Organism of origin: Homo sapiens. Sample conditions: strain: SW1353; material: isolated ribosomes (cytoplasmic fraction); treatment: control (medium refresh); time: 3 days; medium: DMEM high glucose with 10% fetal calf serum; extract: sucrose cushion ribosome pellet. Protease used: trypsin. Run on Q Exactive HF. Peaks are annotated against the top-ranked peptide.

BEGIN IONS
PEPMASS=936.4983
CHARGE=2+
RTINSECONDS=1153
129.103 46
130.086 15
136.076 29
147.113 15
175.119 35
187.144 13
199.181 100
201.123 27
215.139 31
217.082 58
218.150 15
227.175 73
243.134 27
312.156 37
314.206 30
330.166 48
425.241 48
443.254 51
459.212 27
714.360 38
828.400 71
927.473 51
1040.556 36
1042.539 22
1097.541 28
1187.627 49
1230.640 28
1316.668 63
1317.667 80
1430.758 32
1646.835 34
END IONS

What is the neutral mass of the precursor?
Take the m/z, subtract 1.00728, multiply what remains by 2, and you get 1870.982 Da.

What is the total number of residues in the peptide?
It has 16 residues.

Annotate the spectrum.
129.103 = y1-H2O; 130.086 = y1-NH3; 147.113 = y1; 199.181 = a2; 201.123 = y2-NH3; 215.139 = int(EI-CO); 217.082 = int(SE); 218.150 = y2; 227.175 = b2; 243.134 = int(EI); 312.156 = int(LSE-H2O); 314.206 = b3; 330.166 = int(LSE); 425.241 = b4-H2O; 443.254 = b4; 459.212 = int(SEIE); 714.360 = y6; 828.400 = y7; 927.473 = y8; 1040.556 = y9; 1187.627 = y10; 1316.668 = y11; 1317.667 = y11 isotope

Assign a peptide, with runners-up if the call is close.
LLSEIEFLVNHMDLAK, probability 99%

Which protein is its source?
Exocyst complex component 1 (EXOC1, Q9NV70), residues 269 to 284.